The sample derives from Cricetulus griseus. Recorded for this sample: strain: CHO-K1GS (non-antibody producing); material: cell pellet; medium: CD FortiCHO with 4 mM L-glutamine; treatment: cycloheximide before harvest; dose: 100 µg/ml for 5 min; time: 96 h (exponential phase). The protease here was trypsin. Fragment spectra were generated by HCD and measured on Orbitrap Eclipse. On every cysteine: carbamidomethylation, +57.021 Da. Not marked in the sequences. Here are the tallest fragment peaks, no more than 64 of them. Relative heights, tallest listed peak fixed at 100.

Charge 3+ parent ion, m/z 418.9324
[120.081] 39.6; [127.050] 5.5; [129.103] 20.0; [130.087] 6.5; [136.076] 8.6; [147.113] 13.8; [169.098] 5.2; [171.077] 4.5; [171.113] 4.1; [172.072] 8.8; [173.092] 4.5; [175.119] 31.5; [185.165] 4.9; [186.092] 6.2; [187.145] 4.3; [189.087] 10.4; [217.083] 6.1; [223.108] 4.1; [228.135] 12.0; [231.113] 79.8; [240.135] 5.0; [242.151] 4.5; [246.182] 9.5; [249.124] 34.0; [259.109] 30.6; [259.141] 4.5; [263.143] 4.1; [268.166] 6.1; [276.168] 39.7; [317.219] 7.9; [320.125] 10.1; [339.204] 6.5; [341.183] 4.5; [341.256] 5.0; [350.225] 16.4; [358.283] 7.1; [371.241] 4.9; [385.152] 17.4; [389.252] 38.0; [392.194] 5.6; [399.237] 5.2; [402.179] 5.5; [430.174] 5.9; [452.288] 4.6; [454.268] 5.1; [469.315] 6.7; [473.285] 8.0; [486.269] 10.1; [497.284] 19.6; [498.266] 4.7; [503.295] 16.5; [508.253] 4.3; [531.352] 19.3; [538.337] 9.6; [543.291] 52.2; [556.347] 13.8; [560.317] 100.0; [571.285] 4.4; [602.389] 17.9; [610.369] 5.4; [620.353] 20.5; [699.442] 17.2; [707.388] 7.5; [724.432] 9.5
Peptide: KVLQSPAITAVK
Est. probability: 99%
PTMs: none
Theoretical neutral mass: 1253.7707 Da
Mass error: +3.7 ppm
Bonds covered: 8 of 11
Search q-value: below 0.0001
Residues whose order the peaks leave open: K1-L3, I8-T9
Assigned peaks: y(1)-H2O 129.10 | y(1)-NH3 130.09 | y(1) 147.11 | y(2) 246.18 | y(3) 317.22 | b(3) 341.26 | y(7)^2 350.23 | b(4)-NH3 452.29 | b(4) 469.32 | y(5) 531.35 | b(5)-H2O 538.34 | b(5) 556.35 | y(6) 602.39 | y(7) 699.44 | b(7) 724.43
Probably mixed in: EFGNLTR (2+), giving y(1) 175.12 | y(2) 276.17 | y(3) 389.25 | y(4) 503.30 | y(5) 560.32 | y(6) 707.39